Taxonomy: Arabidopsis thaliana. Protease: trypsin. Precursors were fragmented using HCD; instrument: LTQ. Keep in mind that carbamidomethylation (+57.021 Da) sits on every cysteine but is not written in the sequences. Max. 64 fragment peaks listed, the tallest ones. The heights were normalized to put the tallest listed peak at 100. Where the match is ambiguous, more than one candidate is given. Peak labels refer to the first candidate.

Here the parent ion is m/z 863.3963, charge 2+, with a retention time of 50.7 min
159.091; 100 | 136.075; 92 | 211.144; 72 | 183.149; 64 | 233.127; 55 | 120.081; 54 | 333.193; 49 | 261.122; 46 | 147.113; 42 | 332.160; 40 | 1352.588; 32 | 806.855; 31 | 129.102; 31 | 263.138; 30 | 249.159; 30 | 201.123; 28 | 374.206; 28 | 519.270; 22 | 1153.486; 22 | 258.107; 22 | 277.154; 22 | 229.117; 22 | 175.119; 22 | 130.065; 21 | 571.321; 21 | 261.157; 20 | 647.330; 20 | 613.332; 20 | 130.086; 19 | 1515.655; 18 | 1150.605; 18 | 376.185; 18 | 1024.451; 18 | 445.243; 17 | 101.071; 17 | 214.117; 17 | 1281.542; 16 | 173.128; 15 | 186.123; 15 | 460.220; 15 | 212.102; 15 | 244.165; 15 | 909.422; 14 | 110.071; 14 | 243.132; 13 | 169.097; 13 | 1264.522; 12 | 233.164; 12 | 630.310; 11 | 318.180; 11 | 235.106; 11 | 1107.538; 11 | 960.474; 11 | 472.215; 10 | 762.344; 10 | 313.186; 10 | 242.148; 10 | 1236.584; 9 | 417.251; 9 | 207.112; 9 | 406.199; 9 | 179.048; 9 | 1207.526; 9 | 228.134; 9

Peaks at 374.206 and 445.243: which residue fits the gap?
The peaks are 71.037 apart, matching alanine (A) with residue mass 71.037.

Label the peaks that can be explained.
147.113 → y1
333.193 → y2
519.270 → y3
647.330 → y4
909.422 → y6
1024.451 → y7
1153.486 → y8
1281.542 → y9
1352.588 → y10
1515.655 → y11
806.855 → y12(2+)
211.144 → b2
374.206 → b3
445.243 → b4
1207.526 → b10
129.102 → y1-H2O
130.086 → y1-NH3
1264.522 → y9-NH3
183.149 → a2
417.251 → a4
207.112 → int YA-CO
233.127 → int PY-CO
235.106 → int YA
258.107 → int QE
261.122 → int PY
332.160 → int PYA
460.220 → int PYAQ
101.071 → imm. Q
120.081 → imm. F
136.075 → imm. Y
159.091 → imm. W

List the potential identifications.
LPYAQEDFDQWWK
Estimated confidence: 99%

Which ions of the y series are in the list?
y1, y2, y3, y4, y6, y7, y8, y9, y10, y11 and y12.

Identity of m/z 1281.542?
The signal at m/z 1281.542 corresponds to y9, namely the last 9 residues (QEDFDQWWK), charge 1+.